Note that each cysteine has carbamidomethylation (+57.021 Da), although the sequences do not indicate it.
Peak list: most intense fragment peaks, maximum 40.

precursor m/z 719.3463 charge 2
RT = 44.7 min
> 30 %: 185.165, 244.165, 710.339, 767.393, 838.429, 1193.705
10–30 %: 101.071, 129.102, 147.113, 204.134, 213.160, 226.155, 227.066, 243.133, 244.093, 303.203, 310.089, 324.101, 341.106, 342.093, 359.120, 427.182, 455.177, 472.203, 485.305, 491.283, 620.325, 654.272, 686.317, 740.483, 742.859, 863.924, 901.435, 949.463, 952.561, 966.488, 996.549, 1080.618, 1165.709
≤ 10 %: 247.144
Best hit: QDDLQAFESTVGK - 0.99
Mods: none
Formula: C61H96N16O24
Calculated monoisotopic mass: 1436.6783 Da
Protein's organism: Psylliodes chrysocephalus
Labelled peaks: y1 = 147.113, y2 = 204.134, y3 = 303.203, y5 = 491.283, y6 = 620.325, y7 = 767.393, y8 = 838.429, y9 = 966.488, b2 = 244.093, b3 = 359.120, b4 = 472.203, y1-H2O = 129.102, y9-NH3 = 949.463, b2-NH3 = 227.066, b3-H2O = 341.106, b3-NH3 = 342.093, b4-NH3 = 455.177, b6-NH3 = 654.272, a1 = 101.071, p-H2O 2+ = 710.339

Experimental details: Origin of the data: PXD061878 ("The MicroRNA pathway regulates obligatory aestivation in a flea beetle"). organism=Psylliodes chrysocephalus. Conditions of this sample: material: whole body, adult females (pool of 4). The sample was digested using trypsin. The mass spectrometer used was Q Exactive, with HCD as the fragmentation method.